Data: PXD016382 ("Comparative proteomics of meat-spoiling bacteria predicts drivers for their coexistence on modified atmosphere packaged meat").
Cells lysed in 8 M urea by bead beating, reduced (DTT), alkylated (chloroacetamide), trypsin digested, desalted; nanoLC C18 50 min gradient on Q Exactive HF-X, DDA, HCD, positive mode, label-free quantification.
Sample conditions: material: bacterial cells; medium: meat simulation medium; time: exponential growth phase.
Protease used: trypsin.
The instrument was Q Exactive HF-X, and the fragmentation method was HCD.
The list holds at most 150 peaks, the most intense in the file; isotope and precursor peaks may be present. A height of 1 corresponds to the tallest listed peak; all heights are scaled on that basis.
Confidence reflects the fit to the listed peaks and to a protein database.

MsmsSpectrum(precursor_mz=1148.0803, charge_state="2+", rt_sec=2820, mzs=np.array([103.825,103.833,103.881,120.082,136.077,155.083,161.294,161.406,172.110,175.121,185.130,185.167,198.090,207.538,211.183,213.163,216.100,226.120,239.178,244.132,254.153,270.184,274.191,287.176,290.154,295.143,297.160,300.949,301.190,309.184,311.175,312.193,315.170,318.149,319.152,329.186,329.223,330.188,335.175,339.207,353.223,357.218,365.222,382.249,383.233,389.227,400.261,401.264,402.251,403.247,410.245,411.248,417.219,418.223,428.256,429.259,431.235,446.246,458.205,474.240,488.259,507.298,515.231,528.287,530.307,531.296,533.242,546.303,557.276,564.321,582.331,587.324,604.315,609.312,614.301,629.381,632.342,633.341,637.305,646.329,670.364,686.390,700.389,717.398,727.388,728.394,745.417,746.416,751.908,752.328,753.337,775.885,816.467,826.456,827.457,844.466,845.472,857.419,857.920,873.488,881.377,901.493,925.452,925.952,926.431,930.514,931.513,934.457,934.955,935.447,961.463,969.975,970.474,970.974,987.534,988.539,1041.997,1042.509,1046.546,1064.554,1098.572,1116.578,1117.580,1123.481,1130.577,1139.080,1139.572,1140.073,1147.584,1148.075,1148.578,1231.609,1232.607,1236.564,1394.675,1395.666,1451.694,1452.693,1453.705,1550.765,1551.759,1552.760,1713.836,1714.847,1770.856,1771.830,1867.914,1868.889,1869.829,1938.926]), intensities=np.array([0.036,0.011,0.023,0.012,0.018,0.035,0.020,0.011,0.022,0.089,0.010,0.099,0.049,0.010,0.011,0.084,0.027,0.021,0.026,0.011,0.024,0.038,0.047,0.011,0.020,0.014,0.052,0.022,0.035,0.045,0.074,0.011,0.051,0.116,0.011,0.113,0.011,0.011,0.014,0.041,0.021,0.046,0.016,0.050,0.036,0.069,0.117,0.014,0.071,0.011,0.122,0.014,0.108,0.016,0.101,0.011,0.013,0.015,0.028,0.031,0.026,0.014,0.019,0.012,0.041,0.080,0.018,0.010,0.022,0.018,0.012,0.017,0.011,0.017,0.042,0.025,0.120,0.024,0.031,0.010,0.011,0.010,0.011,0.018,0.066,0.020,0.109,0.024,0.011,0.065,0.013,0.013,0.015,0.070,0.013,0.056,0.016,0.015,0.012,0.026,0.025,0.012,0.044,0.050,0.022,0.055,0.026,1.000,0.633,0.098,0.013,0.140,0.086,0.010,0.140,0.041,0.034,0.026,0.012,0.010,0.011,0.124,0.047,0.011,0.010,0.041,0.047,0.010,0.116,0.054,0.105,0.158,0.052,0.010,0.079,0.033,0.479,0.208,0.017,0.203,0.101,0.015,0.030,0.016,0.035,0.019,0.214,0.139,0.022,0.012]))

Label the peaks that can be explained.
y_1 175.121; y_2 274.191; y_3 402.251; y_4 531.296; y_5 632.342; y_7 873.488; y_8 930.514; y_9 987.534; y_10 1116.578; y_11 1231.609; y_12 1394.675; y_13 1451.694; y_14 1550.765; y_14++ 775.885; y_15 1713.836; y_15++ 857.419; y_16 1770.856; y_17 1867.914; y_17++ 934.457; y_18 1938.926; y_18++ 969.975; y_20++ 1041.997; b_2 213.163; b_3 270.184; b_4 357.218; b_5 428.256; b_7 582.331; b_9 844.466; b_10 901.493; b_11 1064.554; y_10-H2O 1098.572; y_17-H2O++ 925.452; y_18-NH3++ 961.463; b_4-H2O 339.207; b_5-H2O 410.245; b_6-H2O 507.298; b_7-H2O 564.321; b_8-H2O 727.388; b_9-H2O 826.456; b_11-H2O 1046.546; a_2 185.167; a_4 329.223; a_5 400.261; a_9 816.467; precursor-H2O++ 1139.080; precursor++ 1148.075; int(PG) 155.083; int(GSA-H2O) 198.090; int(GSA) 216.100; int(APG) 226.120; int(VGS) 244.132; int(VGSA) 315.170; int(PGY) 318.149; int(PGYV) 417.219; int(PGYVG) 474.240; int(PGYVGY) 637.305; imm Y 136.077; int(PGY) 13C 319.152; a_5 13C 401.264; b_5-H2O 13C 411.248; int(PGYV) 13C 418.223; b_5 13C 429.259; y_5 13C 633.341; b_8-H2O 13C 728.394; b_9-H2O 13C 827.457; b_9 13C 845.472; y_15++ 13C 857.920; y_17-H2O++ 13C 925.952; y_8 13C 931.513; y_17++ 13C 934.955; y_18++ 13C 970.474; y_18++ 13C2 970.974; y_9 13C 988.539; y_10 13C 1117.580; precursor-H2O++ 13C 1139.572; precursor-H2O++ 13C2 1140.073; precursor++ 13C 1148.578; y_11 13C 1232.607; y_12 13C 1395.666; y_13 13C 1452.693; y_13 13C2 1453.705; y_14 13C 1551.759; y_14 13C2 1552.760; y_15 13C 1714.847

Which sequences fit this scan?
LVGSAPGYVGYDEGGQLTEQVR
How sure: 99%

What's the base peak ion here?
That's y_17++ at m/z 934.457, in other words the last 17 residues (PGYVGYDEGGQLTEQVR), charge 2+.

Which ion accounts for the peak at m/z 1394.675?
Peak m/z 1394.675 -> y_12: the last 12 residues (YDEGGQLTEQVR), charge 1+.